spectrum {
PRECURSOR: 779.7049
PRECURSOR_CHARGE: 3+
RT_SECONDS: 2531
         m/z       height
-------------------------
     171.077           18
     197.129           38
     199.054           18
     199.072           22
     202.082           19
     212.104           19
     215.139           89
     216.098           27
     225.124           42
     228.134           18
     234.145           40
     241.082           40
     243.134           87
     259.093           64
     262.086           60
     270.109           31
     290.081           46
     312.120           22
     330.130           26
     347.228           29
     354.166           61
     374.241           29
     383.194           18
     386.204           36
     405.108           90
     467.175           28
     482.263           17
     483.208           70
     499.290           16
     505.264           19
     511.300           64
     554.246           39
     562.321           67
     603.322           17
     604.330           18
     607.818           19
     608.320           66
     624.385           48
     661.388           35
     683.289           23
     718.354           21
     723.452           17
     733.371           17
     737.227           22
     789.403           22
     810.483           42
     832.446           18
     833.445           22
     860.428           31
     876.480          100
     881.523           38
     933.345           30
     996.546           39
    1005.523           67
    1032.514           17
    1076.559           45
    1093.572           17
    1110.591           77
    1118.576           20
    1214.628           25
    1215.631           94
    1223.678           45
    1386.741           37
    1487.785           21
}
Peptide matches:
#1 C(+57.02)EDMSNLTYLNDASVLHNLK	secure, 99%
Mass error: +6.5 ppm
Intensity explained: 30%
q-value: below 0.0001
Source protein: Myosin heavy chain isoform J (Mhc, A0A1B1NJB2)
Assignments: y3 = 374.241, y4 = 511.300, y5 = 624.385, y6 = 723.452, y7 = 810.483, y8 = 881.523, y9 = 996.546, y10 = 1110.591, y11 = 1223.678, y12 = 1386.741, y13 = 1487.785, b2 = 290.081, b3 = 405.108, b6 = 737.227, y10-NH3 = 1093.572, b8-H2O = 933.345, a2 = 262.086
Another precursor seems to contribute: EIVPGDLVEVSVGDK/2 at m/z 778.42, with b2 = 243.134, y5 = 505.264, y6 = 604.330, y7 = 733.371, y8 = 832.446, y12 = 1214.628

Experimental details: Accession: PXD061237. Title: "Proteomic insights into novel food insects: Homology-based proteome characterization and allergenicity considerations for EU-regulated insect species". Recorded for this sample: material: dried whole insect powder. The proteins were cleaved with trypsin. Instrument used: Q Exactive HF.